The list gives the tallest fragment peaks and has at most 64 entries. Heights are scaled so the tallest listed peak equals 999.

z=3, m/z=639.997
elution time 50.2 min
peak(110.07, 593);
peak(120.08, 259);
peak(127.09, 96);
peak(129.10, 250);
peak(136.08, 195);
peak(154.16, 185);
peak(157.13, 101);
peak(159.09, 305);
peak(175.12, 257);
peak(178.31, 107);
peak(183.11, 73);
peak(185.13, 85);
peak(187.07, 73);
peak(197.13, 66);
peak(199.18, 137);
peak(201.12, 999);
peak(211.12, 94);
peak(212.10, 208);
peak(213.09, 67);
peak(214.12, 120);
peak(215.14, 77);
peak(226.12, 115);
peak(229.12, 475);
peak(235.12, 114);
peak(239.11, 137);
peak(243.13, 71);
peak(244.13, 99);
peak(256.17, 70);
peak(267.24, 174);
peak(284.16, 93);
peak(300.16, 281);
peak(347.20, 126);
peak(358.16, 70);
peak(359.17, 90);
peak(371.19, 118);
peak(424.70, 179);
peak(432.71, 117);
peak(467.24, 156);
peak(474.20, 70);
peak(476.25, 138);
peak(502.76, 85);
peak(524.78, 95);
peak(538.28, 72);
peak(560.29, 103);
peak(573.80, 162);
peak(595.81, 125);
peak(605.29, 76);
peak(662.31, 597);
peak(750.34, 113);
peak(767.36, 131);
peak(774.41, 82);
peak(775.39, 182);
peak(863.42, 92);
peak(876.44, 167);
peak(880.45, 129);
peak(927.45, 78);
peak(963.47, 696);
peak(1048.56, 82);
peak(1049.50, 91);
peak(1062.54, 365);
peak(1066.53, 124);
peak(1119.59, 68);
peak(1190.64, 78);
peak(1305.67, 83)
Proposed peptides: {"DLAALEDKVSTLGEEATR": "confident, 99%"}
Mods: none; Monoisotopic mass: 1916.9691 Da; Bonds covered: 14 of 17; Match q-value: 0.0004; Source protein: Spectrin alpha chain (O3P69_001268, A0AAW0UPI8); Taxon: Scylla paramamosain; Observed mass: 1916.969 Da; Order not fixed by the main ion series: D1-L2, L5-E6, A16-T17
Ions assigned:
175.12 y1
347.20 y3
476.25 y4
605.29 y5
662.31 y6
775.39 y7
876.44 y8
963.47 y9
1062.54 y10
1190.64 y11
1305.67 y12
229.12 b2
300.16 b3
371.19 b4
863.42 b17-H2O++
201.12 a2
157.13 internal LA-CO
185.13 internal LA
187.07 internal GE
197.13 internal TL-H2O
215.14 internal TL
243.13 internal LE
244.13 internal DK
256.17 internal LAA
358.16 internal LED

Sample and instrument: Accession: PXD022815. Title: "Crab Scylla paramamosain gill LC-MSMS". Sample: Scylla paramamosain. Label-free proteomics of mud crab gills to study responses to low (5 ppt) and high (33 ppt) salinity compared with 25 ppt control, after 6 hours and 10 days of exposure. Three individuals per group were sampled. The digestion used trypsin. Run on Orbitrap Fusion Lumos, fragmented with HCD.